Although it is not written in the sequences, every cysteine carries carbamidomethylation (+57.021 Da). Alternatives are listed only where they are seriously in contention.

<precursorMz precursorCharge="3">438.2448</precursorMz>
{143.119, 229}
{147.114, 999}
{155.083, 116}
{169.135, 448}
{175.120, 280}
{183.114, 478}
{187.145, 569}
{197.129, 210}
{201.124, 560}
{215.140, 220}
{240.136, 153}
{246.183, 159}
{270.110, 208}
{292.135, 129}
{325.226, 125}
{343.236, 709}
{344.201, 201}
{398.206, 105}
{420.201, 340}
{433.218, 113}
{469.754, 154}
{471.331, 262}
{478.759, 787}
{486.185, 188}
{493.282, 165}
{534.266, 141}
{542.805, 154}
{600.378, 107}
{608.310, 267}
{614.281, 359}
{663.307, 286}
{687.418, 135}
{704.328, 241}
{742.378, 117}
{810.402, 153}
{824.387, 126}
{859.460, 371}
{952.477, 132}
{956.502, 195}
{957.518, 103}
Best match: EVKPGDSEKPVK
Confidence: very strong, 99%
Modifications: none; Theoretical neutral mass: 1311.7034 Da; Precursor mass error: +7.0 ppm; Explained intensity: 68%; Cleavages seen: 9 of 11; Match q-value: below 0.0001; Observed mass: 1311.713 Da; Stretches of unproven order: E1-V2, G5-D6
Peak assignments:
{143.119, 229} n/a
{147.114, 999} y1
{155.083, 116} int. PG
{169.135, 448} int. PV-28
{175.120, 280} n/a
{183.114, 478} n/a
{187.145, 569} n/a
{197.129, 210} int. PV
{201.124, 560} a2
{215.140, 220} n/a
{240.136, 153} n/a
{246.183, 159} y2
{270.110, 208} int. PGD
{292.135, 129} n/a
{325.226, 125} y3-18
{343.236, 709} y3
{344.201, 201} y6(2+)
{398.206, 105} int. KPGD
{420.201, 340} n/a
{433.218, 113} n/a
{469.754, 154} y9-18(2+)
{471.331, 262} y4
{478.759, 787} y9(2+)
{486.185, 188} int. PGDSE
{493.282, 165} b5-18
{534.266, 141} b10(2+)
{542.805, 154} y10(2+)
{600.378, 107} y5
{608.310, 267} b6-18
{614.281, 359} int. PGDSEK
{663.307, 286} n/a
{687.418, 135} y6
{704.328, 241} n/a
{742.378, 117} n/a
{810.402, 153} n/a
{824.387, 126} b8-18
{859.460, 371} y8
{952.477, 132} b9-18
{956.502, 195} y9
{957.518, 103} n/a

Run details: Source species: Bombyx mori. Sample details: material: whole animal; time: egg, freshly laid (white); stage: egg. Proteins were digested with trypsin. Instrument and fragmentation method: Orbitrap Exploris 480, HCD.